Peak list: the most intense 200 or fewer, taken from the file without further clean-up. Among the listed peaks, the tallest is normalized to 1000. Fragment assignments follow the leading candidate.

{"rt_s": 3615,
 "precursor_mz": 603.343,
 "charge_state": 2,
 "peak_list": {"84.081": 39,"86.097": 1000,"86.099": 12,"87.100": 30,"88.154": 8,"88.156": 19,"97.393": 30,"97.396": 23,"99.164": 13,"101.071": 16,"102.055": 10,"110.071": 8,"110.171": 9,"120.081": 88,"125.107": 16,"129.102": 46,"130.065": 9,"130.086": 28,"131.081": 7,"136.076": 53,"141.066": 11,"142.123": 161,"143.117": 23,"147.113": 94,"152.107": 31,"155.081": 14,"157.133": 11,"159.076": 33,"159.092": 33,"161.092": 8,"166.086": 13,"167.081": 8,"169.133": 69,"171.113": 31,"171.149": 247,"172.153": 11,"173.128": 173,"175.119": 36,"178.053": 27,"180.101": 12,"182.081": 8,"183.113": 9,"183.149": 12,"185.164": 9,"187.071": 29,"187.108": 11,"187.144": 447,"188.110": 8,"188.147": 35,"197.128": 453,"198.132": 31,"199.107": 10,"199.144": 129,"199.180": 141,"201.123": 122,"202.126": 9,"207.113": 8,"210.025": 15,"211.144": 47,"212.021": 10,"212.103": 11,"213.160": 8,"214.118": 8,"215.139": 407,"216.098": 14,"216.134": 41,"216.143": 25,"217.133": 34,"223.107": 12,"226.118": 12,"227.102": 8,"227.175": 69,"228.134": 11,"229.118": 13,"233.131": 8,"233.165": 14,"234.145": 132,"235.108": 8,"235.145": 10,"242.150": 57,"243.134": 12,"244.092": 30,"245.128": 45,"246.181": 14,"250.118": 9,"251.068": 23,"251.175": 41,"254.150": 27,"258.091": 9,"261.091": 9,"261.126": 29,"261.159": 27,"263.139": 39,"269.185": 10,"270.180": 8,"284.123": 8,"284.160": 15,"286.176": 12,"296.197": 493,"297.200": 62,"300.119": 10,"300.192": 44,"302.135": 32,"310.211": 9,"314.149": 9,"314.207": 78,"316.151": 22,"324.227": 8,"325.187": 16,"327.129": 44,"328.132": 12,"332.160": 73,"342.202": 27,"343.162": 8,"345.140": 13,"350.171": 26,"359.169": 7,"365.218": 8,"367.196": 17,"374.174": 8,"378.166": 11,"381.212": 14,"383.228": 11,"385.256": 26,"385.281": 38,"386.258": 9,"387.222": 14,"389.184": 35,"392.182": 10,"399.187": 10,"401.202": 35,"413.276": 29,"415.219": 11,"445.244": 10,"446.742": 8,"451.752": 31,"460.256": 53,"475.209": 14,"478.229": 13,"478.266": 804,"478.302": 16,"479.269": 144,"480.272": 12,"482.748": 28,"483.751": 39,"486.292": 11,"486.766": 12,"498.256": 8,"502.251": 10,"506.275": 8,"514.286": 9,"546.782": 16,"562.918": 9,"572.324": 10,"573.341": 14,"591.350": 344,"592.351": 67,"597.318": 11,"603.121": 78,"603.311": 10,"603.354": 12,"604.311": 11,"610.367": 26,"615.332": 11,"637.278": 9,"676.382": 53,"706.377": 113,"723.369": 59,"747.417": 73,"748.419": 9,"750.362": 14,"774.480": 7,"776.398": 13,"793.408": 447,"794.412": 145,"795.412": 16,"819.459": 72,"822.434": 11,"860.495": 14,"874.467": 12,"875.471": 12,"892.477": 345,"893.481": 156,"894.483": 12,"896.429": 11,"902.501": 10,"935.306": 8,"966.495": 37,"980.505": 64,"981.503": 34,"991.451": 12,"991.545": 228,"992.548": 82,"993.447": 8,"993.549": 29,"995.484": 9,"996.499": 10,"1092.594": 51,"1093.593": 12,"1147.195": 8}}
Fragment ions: 84.081 immonium K-NH3, 86.097 immonium L/I, 87.100 immonium L/I isotope, 120.081 immonium F, 129.102 y1-H2O, 130.086 y1-NH3, 147.113 y1, 171.149 internal VV-CO, 172.153 internal VV-CO isotope, 173.128 internal TV-CO, 183.113 internal TV-H2O, 183.149 internal IP-CO, 187.108 internal VS, 187.144 a2, 188.147 a2 isotope, 197.128 b2-H2O, 198.132 b2-H2O isotope, 199.144 internal VV, 201.123 internal TV, 202.126 internal TV isotope, 207.113 internal FS-CO, 211.144 internal IP, 215.139 b2, 216.134 y2-H2O, 216.143 b2 isotope, 217.133 internal PF-CO, 229.118 internal DI, 234.145 y2, 235.108 internal FS, 235.145 y2 isotope, 245.128 internal PF, 284.123 internal VSD-H2O, 286.176 internal VVS, 296.197 b3-H2O, 297.200 b3-H2O isotope, 300.192 internal TVV, 302.135 internal VSD, 314.149 internal PFS-H2O, 314.207 b3, 316.151 internal SDI, 332.160 internal PFS, 381.212 y3, 385.281 a4, 387.222 internal TVVS, 401.202 internal VVSD, 413.276 b4, 415.219 internal VSDI, 445.244 internal IPFS, 446.742 y8++, 460.256 y4-H2O, 478.266 y4, 479.269 y4 isotope, 480.272 y4 2nd isotope, 573.341 y5-H2O, 591.350 y5, 592.351 y5 isotope, 597.318 b6-H2O, 615.332 b6, 706.377 y6, 793.408 y7, 794.412 y7 isotope, 795.412 y7 2nd isotope, 874.467 y8-H2O, 875.471 y8-H2O isotope, 892.477 y8, 893.481 y8 isotope, 894.483 y8 2nd isotope, 991.545 y9, 992.548 y9 isotope, 993.549 y9 2nd isotope, 1092.594 y10, 1093.593 y10 isotope
First choice: ITVVSDIPFSK - 0.99
Modified residues: none; Matched intensity: 74%; Backbone bonds with an ion: 10 of 10; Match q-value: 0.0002; Species: Porites lobata; Residues the ladder does not order: none
Apparently also in the isolation window: DAGTIAGLTVMR (2+, m/z 602.82): 175.119 y1, 187.071 b2, 244.092 b3, 345.140 b4, 506.275 y4, 676.382 y6, 747.417 y7

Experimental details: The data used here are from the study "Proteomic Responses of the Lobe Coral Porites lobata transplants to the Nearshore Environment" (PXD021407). The sample was obtained from Porites lobata. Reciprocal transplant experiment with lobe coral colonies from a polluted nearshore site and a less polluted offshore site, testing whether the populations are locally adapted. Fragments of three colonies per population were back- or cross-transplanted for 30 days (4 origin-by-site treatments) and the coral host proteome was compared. Conditions of this sample: material: coral fragment; extract: host S9 post-mitochondrial protein fraction, tryptic digest. Digestion: trypsin. Spectra were acquired by HCD fragmentation; the instrument was Q Exactive.